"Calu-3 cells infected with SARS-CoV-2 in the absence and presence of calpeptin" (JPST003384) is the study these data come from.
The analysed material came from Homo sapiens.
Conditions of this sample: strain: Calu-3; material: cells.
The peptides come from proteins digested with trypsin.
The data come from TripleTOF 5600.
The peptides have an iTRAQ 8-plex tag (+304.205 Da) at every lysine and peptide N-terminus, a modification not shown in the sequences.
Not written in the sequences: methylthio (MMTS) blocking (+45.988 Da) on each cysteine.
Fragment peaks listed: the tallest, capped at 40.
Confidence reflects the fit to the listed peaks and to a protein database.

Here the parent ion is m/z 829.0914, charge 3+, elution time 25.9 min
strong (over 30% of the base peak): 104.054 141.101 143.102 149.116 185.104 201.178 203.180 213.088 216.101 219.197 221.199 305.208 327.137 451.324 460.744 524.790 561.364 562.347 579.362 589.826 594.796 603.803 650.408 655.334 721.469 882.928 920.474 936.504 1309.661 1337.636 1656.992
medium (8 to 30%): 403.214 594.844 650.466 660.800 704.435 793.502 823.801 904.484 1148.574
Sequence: ERNTDQASMPDNTAAQK
Probability correct: 0.90
Alternatives: n/a
Elemental formula: C87[13C]14H169N31[15N]2O37S | Monoisotopic mass: 2484.2488 Da | Error: +1.4 ppm | Matched intensity: 41%
Peak labels: 451.324 is y1, 920.474 is b5, 603.803 is b8^2, 650.408 is y3, 594.796 is b8-H2O^2, 460.744 is b5^2, 562.347 is y2-NH3, 104.054 is Imm-M, 1337.636 is b9, 561.364 is y2-H2O, 882.928 is y14-NH3^2, 660.800 is b9-NH3^2, 704.435 is y4-NH3